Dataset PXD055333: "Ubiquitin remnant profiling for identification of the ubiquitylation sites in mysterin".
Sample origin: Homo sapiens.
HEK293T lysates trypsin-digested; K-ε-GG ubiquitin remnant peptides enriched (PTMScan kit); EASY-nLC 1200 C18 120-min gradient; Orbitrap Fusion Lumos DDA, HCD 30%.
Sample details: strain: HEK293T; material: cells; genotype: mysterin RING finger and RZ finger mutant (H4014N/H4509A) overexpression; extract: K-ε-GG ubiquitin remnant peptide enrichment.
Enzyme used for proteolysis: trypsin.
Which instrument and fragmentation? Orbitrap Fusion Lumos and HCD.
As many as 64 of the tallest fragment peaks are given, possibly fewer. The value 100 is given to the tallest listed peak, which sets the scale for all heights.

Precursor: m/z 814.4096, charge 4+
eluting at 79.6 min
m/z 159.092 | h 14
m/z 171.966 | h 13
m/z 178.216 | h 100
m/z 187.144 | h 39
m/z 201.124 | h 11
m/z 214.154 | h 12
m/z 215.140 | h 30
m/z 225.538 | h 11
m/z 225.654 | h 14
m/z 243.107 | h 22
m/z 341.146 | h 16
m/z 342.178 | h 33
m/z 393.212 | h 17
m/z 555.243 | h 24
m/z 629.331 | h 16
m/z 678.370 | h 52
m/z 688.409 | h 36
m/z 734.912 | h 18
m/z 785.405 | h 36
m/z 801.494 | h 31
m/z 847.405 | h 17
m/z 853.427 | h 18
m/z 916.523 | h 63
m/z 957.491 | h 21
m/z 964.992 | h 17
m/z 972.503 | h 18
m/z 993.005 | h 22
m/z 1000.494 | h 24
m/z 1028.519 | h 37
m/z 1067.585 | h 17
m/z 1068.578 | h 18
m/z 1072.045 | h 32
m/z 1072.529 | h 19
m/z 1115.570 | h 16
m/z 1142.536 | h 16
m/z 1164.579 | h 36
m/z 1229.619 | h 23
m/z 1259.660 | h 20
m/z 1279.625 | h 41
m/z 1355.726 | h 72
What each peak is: 1028.52 is y9 | 785.41 is y7 | 342.18 is b3 | 957.49 is b17++ | 393.21 is y7++ | 1142.54 is y10 | 629.33 is y5 | 159.09 is W immonium
Ranked matches:
- VNQIGSVTESLQAC[Carbamidomethyl]K[GG]LAQANGWGVMVSHR (0.60)
- something unlisted (0.40)
Precursor neutral mass: 3253.609 Da